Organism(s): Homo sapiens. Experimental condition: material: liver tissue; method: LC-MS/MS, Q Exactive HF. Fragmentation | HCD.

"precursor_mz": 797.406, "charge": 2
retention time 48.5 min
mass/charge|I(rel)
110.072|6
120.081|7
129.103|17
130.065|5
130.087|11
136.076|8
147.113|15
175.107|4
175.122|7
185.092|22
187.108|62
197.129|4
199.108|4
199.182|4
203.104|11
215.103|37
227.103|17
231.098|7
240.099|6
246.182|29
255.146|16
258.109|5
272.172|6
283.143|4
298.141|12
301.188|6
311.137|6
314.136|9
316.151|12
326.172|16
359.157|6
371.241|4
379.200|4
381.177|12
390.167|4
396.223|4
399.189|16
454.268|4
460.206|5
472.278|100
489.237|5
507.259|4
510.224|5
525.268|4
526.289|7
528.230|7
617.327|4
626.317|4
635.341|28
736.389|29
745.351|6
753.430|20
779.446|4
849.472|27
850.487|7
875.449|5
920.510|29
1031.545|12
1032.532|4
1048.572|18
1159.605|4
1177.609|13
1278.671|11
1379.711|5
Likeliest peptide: DVTTEQALTYPEVK [0.99]
Matched intensity: 79%
From protein: Ras GTPase-activating-like protein IQGAP2 (IQGAP2, Q13576)
Protein's organism: Homo sapiens
Observed mass: 1592.797 Da
Fragment annotation: 147.11 = y1 | 246.18 = y2 | 472.28 = y4 | 635.34 = y5 | 736.39 = y6 | 849.47 = y7 | 920.51 = y8 | 1048.57 = y9 | 1177.61 = y10 | 1278.67 = y11 | 1379.71 = y12 | 215.10 = b2 | 316.15 = b3 | 129.10 = y1-H2O | 130.09 = y1-NH3 | 454.27 = y4-H2O | 617.33 = y5-H2O | 1031.55 = y9-NH3 | 1159.61 = y10-H2O | 298.14 = b3-H2O | 399.19 = b4-H2O | 528.23 = b5-H2O | 187.11 = a2 | 175.11 = internal TT-CO | 185.09 = internal TT-H2O | 199.11 = internal PE-CO | 203.10 = internal TT | 227.10 = internal PE | 231.10 = internal TE | 240.10 = internal EQ-H2O | 258.11 = internal EQ | 326.17 = internal PEV | 359.16 = internal TEQ | 390.17 = internal YPE | 460.21 = internal TTEQ | 489.24 = internal YPEV | 136.08 = immonium Y